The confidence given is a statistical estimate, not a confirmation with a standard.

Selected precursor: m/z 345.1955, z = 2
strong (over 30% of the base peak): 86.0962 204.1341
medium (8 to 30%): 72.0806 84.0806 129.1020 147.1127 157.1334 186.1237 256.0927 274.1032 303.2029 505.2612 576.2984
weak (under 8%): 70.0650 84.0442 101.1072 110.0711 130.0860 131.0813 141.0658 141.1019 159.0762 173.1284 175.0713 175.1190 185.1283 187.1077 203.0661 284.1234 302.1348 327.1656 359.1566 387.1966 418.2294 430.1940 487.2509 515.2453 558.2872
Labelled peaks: {"147.11": "y1", "204.13": "y2", "303.20": "y3", "418.23": "y4", "505.26": "y5", "576.30": "y6", "185.13": "b2", "129.10": "y1-H2O", "130.09": "y1-NH3", "186.12": "y2-H2O", "187.11": "y2-NH3", "487.25": "y5-H2O", "558.29": "y6-H2O", "157.13": "a2", "131.08": "internal AS-CO", "141.07": "internal AS-H2O", "159.08": "internal AS", "175.07": "internal SD-CO", "203.07": "internal SD", "256.09": "internal ASD-H2O", "274.10": "internal ASD", "284.12": "internal SDV-H2O", "302.13": "internal SDV", "359.16": "internal SDVG", "72.08": "V immonium", "84.08": "K-NH3 immonium", "86.10": "L/I immonium", "101.11": "K immonium"}
ID: LASDVGK (confidence 99%)
Elemental formula: C29H52N8O11
Monoisotopic mass: 688.3756 Da
Precursor error: +1.3 ppm
Bond coverage: 6 of 6
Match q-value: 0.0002
Species: Toxoplasma gondii
Observed mass: 688.376 Da

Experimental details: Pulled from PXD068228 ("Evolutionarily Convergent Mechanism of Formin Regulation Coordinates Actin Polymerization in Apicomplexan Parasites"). The specimen is from Toxoplasma gondii ME49. Recorded for this sample: strain: ME49; extract: in-gel tryptic digest. Proteolytic enzyme: trypsin. Instrument: Orbitrap Eclipse.